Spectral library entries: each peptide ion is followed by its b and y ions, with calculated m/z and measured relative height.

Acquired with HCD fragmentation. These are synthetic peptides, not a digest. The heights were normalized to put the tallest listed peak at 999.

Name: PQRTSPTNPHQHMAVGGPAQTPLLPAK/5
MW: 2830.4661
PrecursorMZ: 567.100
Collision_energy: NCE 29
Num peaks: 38
147.113 80 y1
218.150 22 y2
226.119 25 b2
285.653 11 b5(2+)
315.203 473 y3
319.715 284 y6(2+)
334.180 13 b6(2+)
370.239 53 y7(2+)
382.220 13 b3
384.704 18 b7(2+)
428.287 105 y4
434.269 13 y8(2+)
441.725 43 b8(2+)
461.229 86 b12(3+)
504.909 157 b13(3+)
528.588 314 b14(3+)
541.371 65 y5
558.781 66 b10(2+)
561.611 141 b15(3+)
570.299 31 b5
580.618 111 b16(3+)
599.625 999 b17(3+)
622.810 36 b11(2+)
631.976 93 b18(3+)
638.424 647 y6
655.655 171 b19(3+)
691.340 183 b12(2+)
698.341 111 b20(3+)
732.024 28 b21(3+)
739.471 162 y7
756.860 45 b13(2+)
792.378 104 b14(2+)
841.913 81 b15(2+)
867.530 25 y8
870.423 49 b16(2+)
882.443 46 b8
898.934 324 b17(2+)
982.979 51 b19(2+)

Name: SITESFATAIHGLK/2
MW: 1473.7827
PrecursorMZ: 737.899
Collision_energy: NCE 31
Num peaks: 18
147.113 127 y1
201.123 619 b2
302.171 265 b3
317.218 266 y3
431.214 94 b4
454.277 500 y4
518.246 52 b5
522.795 114 y10(2+)
567.361 224 y5
587.317 33 y11(2+)
637.841 351 y12(2+)
638.398 201 y6
739.446 501 y7
810.483 829 y8
957.552 685 y9
1044.584 999 y10
1173.626 398 y11
1274.674 603 y12

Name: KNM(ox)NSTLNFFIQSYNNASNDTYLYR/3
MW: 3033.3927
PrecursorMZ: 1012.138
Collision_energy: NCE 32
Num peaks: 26
175.119 374 y1
338.182 328 y2
390.181 36 b3
451.266 374 y3
460.219 136 b8(2+)
504.223 50 b4
533.753 430 b9(2+)
591.255 70 b5
607.287 59 b10(2+)
614.330 195 y4
692.303 123 b6
715.377 643 y5
805.387 236 b7
830.404 220 y6
919.430 410 b8
944.447 327 y7
1031.479 999 y8
1066.499 433 b9
1102.516 544 y9
1213.567 415 b10
1216.559 430 y10
1326.651 200 b11
1330.602 670 y11
1493.666 261 y12
1580.698 427 y13
1708.756 193 y14